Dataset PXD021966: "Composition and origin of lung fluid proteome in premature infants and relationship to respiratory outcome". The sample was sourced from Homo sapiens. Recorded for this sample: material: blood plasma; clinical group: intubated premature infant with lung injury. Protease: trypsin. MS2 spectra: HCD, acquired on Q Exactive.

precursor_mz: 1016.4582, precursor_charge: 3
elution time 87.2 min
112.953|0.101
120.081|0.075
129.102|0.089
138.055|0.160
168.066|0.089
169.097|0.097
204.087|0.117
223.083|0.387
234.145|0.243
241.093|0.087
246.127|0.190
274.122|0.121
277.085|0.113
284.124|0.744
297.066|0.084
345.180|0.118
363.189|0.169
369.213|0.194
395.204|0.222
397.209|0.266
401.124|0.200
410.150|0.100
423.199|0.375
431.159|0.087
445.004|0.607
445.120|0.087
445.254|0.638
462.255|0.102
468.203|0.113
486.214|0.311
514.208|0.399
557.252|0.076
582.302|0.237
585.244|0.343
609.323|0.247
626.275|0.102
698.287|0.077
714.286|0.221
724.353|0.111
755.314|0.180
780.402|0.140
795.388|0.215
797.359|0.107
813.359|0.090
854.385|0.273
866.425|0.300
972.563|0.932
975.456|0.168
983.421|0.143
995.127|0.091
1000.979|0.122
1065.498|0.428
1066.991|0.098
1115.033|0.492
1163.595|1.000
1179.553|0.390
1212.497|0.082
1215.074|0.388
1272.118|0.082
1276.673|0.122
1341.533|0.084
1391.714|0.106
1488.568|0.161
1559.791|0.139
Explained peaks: 1163.60: y11 | 284.12: internal PAD | 866.43: y8 | 854.39: b7 | 397.21: internal PADL | 609.32: y5 | 234.15: y2 | 582.30: y11²⁺ | 795.39: y7 | 369.21: internal PSLA | 755.31: b6 | 363.19: y3 | 1488.57: b12 | 983.42: b8 | 780.40: y15²⁺ | 1559.79: y15 | 1276.67: y12 | 345.18: y3-H2O | 468.20: internal H[+57.0215]C[+57.0215]I | 724.35: y6 | 1391.71: y13 | 462.26: y4 | 626.28: b5 | 995.13: precursor-CH4SO³⁺ | 129.10: y1-H2O | 431.16: internal M[+15.9949]PAD | 1341.53: b11 | 1212.50: b10 | 120.08: immonium F
Matches:
1. SH[+57.0215]C[+57.0215]IAEVENDEM[+15.9949]PADLPSLAADFVESK (weak, 55%)
2. [+57.0215]-SHC[+57.0215]IAEVENDEM[+15.9949]PADLPSLAADFVESK (very weak, 15%)
The fragments leave the site open.
Neutral mass: 3046.353 Da